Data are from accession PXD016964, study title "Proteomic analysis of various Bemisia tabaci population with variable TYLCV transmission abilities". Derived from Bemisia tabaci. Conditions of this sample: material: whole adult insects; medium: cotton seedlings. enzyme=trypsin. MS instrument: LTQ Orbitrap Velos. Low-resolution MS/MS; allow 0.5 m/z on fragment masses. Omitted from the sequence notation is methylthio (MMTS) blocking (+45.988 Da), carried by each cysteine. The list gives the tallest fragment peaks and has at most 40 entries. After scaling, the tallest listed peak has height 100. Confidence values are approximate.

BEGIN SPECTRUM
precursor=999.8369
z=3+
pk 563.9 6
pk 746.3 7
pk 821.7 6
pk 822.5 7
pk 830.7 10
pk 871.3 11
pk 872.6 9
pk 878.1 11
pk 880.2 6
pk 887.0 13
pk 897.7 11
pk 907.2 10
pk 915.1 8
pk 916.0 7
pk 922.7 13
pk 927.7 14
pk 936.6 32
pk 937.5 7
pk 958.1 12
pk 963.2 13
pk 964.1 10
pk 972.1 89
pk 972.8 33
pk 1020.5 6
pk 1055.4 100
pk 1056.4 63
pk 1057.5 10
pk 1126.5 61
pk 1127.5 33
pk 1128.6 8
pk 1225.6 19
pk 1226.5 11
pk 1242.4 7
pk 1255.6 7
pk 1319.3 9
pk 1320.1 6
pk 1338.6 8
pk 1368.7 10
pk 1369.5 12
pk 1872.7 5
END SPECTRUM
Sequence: EAHGINSEYMLGEDILVAPIVEQGAVSR (0.90)
PTMs: none
Elemental formula: C130H209N35O44S
Theoretical neutral mass: 2996.4913 Da
Precursor error: -0.8 ppm
Intensity explained: 71%
Backbone bonds with an ion: 9 of 27
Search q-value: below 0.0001
Species: Bemisia tabaci
Measured neutral mass: 2996.489 Da
Labelled peaks: y11++ 563.9 | y7+ 746.3 | b15++ 830.7 | b16++ 887.0 | b17++ 936.6 | y9+ 958.1 | b18-H2O++ or b18-NH3++ 963.2 | b18++ 972.1 | b19++ 1020.5 | y10+ 1055.4 | y10+ isotope 1056.4 | y11+ 1126.5 | y11+ isotope 1127.5 | y12+ 1225.6 | y12+ isotope 1226.5 | b23++ 1255.6 | b25++ 1319.3 | y13+ 1338.6 | b26++ 1368.7